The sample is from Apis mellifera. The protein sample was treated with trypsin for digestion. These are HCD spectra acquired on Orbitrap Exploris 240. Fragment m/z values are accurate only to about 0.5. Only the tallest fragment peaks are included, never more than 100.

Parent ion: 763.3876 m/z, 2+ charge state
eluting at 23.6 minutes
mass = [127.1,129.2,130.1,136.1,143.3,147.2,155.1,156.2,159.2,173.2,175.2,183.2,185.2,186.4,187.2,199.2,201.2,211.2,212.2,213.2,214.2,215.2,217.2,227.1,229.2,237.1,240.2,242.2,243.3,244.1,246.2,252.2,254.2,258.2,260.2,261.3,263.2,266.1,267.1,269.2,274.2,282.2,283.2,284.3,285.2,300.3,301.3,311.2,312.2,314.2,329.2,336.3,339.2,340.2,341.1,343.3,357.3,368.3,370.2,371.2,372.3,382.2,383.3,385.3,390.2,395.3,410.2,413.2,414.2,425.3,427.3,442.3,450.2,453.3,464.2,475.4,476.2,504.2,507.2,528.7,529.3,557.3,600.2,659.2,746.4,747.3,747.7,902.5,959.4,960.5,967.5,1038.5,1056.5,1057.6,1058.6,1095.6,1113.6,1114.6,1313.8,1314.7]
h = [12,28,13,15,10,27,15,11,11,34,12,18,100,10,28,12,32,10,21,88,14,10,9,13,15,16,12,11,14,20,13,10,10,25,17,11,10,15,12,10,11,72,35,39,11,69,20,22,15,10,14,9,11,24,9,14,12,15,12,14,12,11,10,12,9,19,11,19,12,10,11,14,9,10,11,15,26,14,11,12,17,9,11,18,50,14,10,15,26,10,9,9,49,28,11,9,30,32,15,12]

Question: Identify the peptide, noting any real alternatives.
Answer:
1. IVSLGPGGVSMDEHK - confident

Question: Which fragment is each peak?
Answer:
y1+ +K	147.2
y2+ +H	284.3
y5+ +MDE	659.2
y6+ +S	746.4
y8+ +GV	902.5
y9+ +G	959.4
y10+ +P	1056.5
y11++ +G	557.3
y13+ +SL	1313.8
b2+ +IV	213.2
b3+ +S	300.3
y1-H2O+	129.2
y10-H2O+	1038.5
b3-H2O+	282.2
a2+	185.2
a4+	385.3
a5+	442.3
y3-H2O+ or b4-H2O+	395.3
y3+ or b4+	413.2
b12-H2O+ or y11-H2O+	1095.6
y11+ or b12+	1113.6
y6+ iso1	747.3
y9+ iso1	960.5
y10+ iso1	1057.6
y13+ iso1	1314.7

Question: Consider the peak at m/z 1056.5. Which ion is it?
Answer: m/z 1056.5 corresponds to y10+, i.e. the last 10 residues (PGGVSMDEHK), charge 1+.